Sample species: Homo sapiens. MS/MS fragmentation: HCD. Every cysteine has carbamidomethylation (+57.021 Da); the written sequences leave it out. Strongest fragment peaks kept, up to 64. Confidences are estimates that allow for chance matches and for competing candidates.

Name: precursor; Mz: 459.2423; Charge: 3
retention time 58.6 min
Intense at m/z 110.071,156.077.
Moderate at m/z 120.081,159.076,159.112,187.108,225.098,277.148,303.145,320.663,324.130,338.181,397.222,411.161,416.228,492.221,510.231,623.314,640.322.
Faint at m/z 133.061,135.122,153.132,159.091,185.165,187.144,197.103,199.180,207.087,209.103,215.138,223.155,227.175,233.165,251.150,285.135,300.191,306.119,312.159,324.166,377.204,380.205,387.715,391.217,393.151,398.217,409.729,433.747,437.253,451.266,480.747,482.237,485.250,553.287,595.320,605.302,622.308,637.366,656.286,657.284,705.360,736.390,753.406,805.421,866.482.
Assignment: DAHSVLLSHIFH
How sure: 99%
Modifications: none | Mass error: +0.5 ppm | Intensity explained: 90% | Bond coverage: 10 of 11 | Order taken from the database: D1-A2
What each peak is: 110.071 [H immonium], 120.081 [F immonium], 156.077 [y1], 159.076 [a2], 159.112 [SV-CO internal], 187.108 [SV internal], 197.103 [HS-CO internal], 199.180 [LL-CO internal], 207.087 [HS-H2O internal], 209.103 [AH internal], 223.155 [HI-CO internal], 225.098 [HS internal], 227.175 [LL internal], 251.150 [HI internal], 277.148 [y4(2+)], 285.135 [y2-H2O], 300.191 [SVL internal], 303.145 [y2], 306.119 [b3-H2O], 312.159 [b6(2+)], 320.663 [y5(2+)], 324.130 [b3], 324.166 [HSV internal], 338.181 [LSH internal], 377.204 [y6(2+)], 393.151 [b4-H2O], 397.222 [y10(3+)], 398.217 [y3-H2O], 411.161 [b4], 416.228 [y3], 433.747 [y7(2+)], 437.253 [HSVL internal], 451.266 [LLSH internal], 480.747 [b9(2+)], 482.237 [a5], 485.250 [SHIF internal], 492.221 [b5-H2O], 510.231 [b5], 553.287 [y4], 595.320 [y10(2+)], 605.302 [b6-H2O], 622.308 [y5-H2O], 623.314 [b6], 640.322 [y5], 736.390 [b7], 753.406 [y6], 805.421 [b8-H2O], 866.482 [y7]